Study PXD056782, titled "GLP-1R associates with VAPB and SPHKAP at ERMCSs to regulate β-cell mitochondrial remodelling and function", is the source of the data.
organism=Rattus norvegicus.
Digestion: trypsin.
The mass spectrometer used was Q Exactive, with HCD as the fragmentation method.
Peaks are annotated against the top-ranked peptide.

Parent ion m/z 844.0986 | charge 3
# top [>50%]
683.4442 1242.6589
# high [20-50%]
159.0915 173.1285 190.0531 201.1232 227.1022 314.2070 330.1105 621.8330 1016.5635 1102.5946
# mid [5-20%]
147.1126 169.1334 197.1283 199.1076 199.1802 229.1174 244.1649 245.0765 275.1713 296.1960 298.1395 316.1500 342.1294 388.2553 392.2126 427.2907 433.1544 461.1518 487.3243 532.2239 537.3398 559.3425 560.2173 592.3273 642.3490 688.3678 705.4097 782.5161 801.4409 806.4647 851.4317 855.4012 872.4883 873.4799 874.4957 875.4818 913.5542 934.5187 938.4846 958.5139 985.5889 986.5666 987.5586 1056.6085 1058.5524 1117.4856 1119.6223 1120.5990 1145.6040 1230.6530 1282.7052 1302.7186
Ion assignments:
147.1126	y1 +K
275.1713	y3 +GA
388.2553	y4 +L
487.3243	y5 +V
244.1649	y5++
683.4442	y7 +PV
782.5161	y8 +V
913.5542	y9 +M
1016.5635	y10 +C
1145.6040	y11 +E
1242.6589	y12 +P
621.8330	y12++
201.1232	b2 +SI
314.2070	b3 +L
427.2907	b4 +I
296.1960	b3-H2O
173.1285	a2
169.1334	int(VP-CO)
197.1283	int(VP)
199.1076	int(EP-CO)
227.1022	int(EP)
229.1174	int(ID)
245.0765	int(DE)
330.1105	int(PEC)
433.1544	int(DEST)
461.1518	int(PECM)
537.3398	int(PVVLGA)
560.2173	int(PECMV)
Possible peptides:
- SILIDESTQATEPECMVPVVLGAK 99%
Mods: none
Elemental formula: C109H184N26O38S2
Matched intensity: 61%
Bond coverage: 13 of 23
Protein match: Regulator of nonsense transcripts 1 (Upf1, A0A0U1RS25)